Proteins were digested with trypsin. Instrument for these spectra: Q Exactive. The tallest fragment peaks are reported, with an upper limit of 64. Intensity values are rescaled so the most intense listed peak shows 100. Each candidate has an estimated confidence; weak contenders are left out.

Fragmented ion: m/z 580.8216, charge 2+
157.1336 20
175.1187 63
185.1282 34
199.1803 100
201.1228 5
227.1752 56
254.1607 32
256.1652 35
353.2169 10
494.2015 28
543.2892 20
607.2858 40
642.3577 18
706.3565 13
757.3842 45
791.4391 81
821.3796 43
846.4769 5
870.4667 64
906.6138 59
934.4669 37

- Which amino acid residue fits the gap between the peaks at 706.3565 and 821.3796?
  The gap amounts to 115.0231; the matching residue is aspartate (D) at residue mass 115.0269.

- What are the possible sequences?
  LLLDVIGM[Oxidation]DR (99%)

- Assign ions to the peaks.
  y1 +R (175.1187), y4 +GM[Oxidation]D (494.2015), y5 +I (607.2858), y6 +V (706.3565), y7 +D (821.3796), y8 +L (934.4669), b2 +LL (227.1752), y5-CH4SO (543.2892), y6-CH4SO (642.3577), y7-CH4SO (757.3842), y8-CH4SO (870.4667), a2 (199.1803)

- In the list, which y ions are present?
  y1, y4, y5, y6, y7 and y8.

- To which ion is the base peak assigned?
  Identity of m/z 199.1803: a2 - the first 2 residues (LL), charge 1+, minus CO.

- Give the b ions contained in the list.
  b2.